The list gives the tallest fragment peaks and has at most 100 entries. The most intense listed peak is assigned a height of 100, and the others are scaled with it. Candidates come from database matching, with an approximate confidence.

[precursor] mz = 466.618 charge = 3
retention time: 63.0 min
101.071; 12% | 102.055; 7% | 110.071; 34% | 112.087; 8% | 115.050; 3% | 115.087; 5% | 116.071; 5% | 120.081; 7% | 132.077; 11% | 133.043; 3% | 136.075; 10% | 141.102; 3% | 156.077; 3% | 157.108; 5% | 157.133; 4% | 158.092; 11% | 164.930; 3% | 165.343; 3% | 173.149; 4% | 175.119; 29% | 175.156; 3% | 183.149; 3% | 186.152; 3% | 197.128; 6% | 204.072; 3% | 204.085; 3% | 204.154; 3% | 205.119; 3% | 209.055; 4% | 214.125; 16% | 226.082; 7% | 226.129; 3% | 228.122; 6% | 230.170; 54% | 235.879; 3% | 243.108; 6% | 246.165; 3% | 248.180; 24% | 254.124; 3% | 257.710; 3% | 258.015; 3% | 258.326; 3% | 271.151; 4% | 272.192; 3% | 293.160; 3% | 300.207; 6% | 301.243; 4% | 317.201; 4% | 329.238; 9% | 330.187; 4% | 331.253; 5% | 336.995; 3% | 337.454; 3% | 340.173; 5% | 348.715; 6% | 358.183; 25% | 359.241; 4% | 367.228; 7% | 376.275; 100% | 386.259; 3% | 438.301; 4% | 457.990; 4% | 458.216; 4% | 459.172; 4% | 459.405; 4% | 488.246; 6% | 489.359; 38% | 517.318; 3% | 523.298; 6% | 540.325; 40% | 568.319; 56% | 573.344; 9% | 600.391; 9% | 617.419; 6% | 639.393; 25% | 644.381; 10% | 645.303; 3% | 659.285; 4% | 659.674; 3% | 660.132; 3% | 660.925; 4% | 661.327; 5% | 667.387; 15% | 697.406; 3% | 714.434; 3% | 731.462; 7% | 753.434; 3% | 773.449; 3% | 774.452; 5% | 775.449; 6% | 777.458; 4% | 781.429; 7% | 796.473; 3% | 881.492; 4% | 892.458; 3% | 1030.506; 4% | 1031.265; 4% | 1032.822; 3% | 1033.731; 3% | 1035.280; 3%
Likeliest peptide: RNSPLVNQLK(+229.16) (confident, 99%)
Calculated monoisotopic mass: 1396.8353 Da
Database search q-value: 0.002
Protein: RIKEN cDNA 2900026A02 gene (2900026A02Rik, A0A1B0GR85)
Residues: 1471-1480
Organism: Mus musculus
Residues whose order the peaks leave open: R1-N2
What each peak is: [(376.28, "y(1)"), (568.32, "b(5)"), (230.17, "whole tag"), (540.33, "a(5)"), (489.36, "y(2)"), (639.39, "a(6)"), (358.18, "b(3)"), (667.39, "b(6)"), (101.07, "imm(Q)"), (600.39, "y(3)-NH3"), (112.09, "imm(R-NH3)"), (731.46, "y(4)"), (781.43, "b(7)"), (228.12, "b(4)++"), (617.42, "y(3)"), (340.17, "b(3)-H2O"), (271.15, "b(2)"), (330.19, "a(3)"), (753.43, "a(7)"), (254.12, "b(2)-NH3"), (892.46, "b(8)-NH3"), (714.43, "y(4)-NH3")]

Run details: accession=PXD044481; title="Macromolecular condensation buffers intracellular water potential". The sample under study is from Mus musculus. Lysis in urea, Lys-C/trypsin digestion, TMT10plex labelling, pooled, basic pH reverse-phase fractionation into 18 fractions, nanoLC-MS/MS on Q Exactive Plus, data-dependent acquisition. Conditions of this sample: material: primary lung fibroblasts; tmt channels: control, hypoosmotic, hyperosmotic, low temperature, high temperature (duplicates) mixed in one run. Protein cleavage by trypsin. Dissociation method: HCD.